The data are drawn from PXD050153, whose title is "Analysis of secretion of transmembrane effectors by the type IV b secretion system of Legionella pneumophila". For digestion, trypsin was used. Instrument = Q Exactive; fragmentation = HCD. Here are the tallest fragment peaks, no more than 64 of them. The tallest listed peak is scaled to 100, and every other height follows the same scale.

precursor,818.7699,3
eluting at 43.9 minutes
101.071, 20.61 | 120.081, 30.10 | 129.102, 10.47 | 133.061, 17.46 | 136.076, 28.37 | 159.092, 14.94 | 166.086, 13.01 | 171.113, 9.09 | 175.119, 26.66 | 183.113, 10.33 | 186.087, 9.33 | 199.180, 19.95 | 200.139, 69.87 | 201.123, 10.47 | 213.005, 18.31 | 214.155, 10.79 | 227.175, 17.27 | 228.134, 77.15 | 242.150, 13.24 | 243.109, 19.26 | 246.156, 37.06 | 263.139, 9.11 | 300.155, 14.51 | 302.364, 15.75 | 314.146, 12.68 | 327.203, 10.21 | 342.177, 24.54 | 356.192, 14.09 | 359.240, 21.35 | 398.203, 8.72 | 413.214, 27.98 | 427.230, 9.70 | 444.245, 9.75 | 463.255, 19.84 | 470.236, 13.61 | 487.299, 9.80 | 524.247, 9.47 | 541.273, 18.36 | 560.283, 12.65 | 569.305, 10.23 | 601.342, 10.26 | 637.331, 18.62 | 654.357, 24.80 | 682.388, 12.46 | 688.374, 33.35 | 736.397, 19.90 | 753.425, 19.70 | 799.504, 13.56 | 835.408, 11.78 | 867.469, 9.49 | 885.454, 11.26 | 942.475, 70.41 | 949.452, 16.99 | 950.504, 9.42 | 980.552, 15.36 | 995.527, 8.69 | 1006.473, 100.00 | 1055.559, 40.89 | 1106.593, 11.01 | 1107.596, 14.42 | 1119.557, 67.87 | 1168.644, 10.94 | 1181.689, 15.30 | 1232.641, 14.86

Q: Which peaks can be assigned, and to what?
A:
175.119 → y1
246.156 → y2
359.240 → y3
487.299 → y4
601.342 → y5
688.374 → y6
835.408 → y7
949.452 → y8
1006.473 → y9
1119.557 → y10
560.283 → y10^2+
1232.641 → y11
228.134 → b2
342.177 → b3
413.214 → b4
541.273 → b5
654.357 → b6
753.425 → b7
867.469 → b8
980.552 → b9
885.454 → y8-CH4SO
942.475 → y9-CH4SO
1055.559 → y10-CH4SO
1168.644 → y11-CH4SO
524.247 → b5-NH3
637.331 → b6-NH3
736.397 → b7-NH3
200.139 → a2
171.113 → int(IG)
186.087 → int(NA)
199.180 → int(II-CO)
214.155 → int(QI-CO)
227.175 → int(II)
242.150 → int(QI)
243.109 → int(NQ)
314.146 → int(NAQ)
327.203 → int(IVN)
356.192 → int(LNQ)
427.230 → int(LNAQ)
470.236 → int(NLNQ)
101.071 → imm. Q

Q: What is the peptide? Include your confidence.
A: NLNAQIVNLNQIIGNM[Oxidation]SNQIAR (very strong, 99%)

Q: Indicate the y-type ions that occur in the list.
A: y1, y2, y3, y4, y5, y6, y7, y8, y9, y10 and y11.

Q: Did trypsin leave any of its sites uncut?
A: Missed sites: 0.